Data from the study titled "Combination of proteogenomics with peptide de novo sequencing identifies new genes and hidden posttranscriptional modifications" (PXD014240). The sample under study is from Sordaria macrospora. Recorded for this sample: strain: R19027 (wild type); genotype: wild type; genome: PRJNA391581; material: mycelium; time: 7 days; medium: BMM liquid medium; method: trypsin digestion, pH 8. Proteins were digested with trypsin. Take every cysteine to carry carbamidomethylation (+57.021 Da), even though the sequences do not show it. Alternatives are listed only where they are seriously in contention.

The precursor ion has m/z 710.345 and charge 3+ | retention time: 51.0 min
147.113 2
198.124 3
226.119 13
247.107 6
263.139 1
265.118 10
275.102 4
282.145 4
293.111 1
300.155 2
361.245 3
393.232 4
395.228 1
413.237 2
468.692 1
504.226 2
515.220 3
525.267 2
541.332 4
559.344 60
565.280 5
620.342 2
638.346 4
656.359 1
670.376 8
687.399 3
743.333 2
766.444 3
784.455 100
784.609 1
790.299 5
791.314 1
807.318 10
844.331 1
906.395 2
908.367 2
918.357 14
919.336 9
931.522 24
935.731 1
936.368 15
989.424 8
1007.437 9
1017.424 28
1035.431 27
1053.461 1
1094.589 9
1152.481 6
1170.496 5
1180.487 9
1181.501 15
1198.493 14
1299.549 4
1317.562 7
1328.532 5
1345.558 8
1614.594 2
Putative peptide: EYEDRDQVYFPQPTTLK
Confidence in the match: 0.99
Modifications: none | Elemental formula: C96H141N23O32 | Intensity explained: 82% | Backbone bonds with an ion: 9 of 16 | Source protein: Rhamnogalacturonase A/B/Epimerase-like pectate lyase domain-containing protein (SMACR_09111, A0A8S8ZIC8) | Taxon: Sordaria macrospora | Precursor neutral mass: 2128.013 Da | Residues whose order the peaks leave open: E1-Y2, E3-Q7, P13-T14, T15-L16
Labelled peaks: 147.113 y1, 361.245 y3, 559.344 y5, 687.399 y6, 784.455 y7, 931.522 y8, 1094.589 y9, 293.111 b2, 936.368 b7, 468.692 b7++, 1035.431 b8, 1198.493 b9, 1345.558 b10, 541.332 y5-H2O, 670.376 y6-NH3, 766.444 y7-H2O, 275.102 b2-H2O, 790.299 b6-H2O, 918.357 b7-H2O, 919.336 b7-NH3, 1017.424 b8-H2O, 1180.487 b9-H2O, 1328.532 b10-NH3, 265.118 a2, 908.367 a7, 1007.437 a8, 198.124 int. PQ-CO, 226.119 int. PQ, 263.139 int. VY, 282.145 int. PTT-H2O, 300.155 int. PTT, 413.237 int. PTTL, 515.220 int. DRDQ, 525.267 int. PQPTT, 638.346 int. PQPTTL